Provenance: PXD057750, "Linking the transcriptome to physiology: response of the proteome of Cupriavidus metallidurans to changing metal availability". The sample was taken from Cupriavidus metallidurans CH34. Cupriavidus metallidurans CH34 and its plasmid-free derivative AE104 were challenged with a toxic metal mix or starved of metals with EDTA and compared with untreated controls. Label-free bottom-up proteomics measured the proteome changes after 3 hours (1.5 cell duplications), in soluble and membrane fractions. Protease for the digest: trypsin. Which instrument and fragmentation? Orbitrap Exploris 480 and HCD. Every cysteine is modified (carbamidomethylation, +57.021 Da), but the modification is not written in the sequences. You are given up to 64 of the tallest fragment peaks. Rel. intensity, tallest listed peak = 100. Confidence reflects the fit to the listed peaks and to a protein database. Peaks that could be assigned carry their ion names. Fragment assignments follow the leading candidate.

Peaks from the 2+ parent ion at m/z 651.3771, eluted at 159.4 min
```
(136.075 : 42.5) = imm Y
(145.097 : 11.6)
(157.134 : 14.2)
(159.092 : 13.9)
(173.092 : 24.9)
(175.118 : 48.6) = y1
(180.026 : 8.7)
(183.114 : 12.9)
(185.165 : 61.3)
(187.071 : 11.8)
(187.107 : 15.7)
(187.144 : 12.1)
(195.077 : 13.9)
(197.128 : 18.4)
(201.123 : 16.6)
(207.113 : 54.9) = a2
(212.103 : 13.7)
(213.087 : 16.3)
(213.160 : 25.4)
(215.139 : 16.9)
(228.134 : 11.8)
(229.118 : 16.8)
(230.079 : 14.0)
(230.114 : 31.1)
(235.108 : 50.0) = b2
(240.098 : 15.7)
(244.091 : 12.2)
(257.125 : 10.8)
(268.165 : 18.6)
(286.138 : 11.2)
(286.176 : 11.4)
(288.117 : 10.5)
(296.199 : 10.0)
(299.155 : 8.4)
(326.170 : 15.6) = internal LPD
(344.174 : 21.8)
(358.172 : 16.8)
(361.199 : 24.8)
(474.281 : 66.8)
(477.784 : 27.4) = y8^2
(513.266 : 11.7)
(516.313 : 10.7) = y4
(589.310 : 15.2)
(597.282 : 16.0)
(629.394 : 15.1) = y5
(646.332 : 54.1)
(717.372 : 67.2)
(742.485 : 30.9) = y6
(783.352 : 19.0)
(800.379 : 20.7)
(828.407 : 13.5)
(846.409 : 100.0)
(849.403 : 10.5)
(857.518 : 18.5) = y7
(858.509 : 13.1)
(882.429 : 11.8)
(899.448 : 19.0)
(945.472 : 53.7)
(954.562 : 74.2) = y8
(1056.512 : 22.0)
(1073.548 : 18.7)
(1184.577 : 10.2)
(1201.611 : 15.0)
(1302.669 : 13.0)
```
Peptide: AYLPDLLDLLR, 0.99
Chemical formula: C61H100N14O17
Theoretical neutral mass: 1300.7391 Da
Intensity explained: 26%
Cleavages seen: 7 of 10
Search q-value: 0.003
Protein: Peptidase M16-like protein, possible Zn-dependent (Rmet_5911, Q1LAQ6)
Location: 605-615
Species: Cupriavidus metallidurans
Residues whose order the peaks leave open: A1-Y2, D8-L10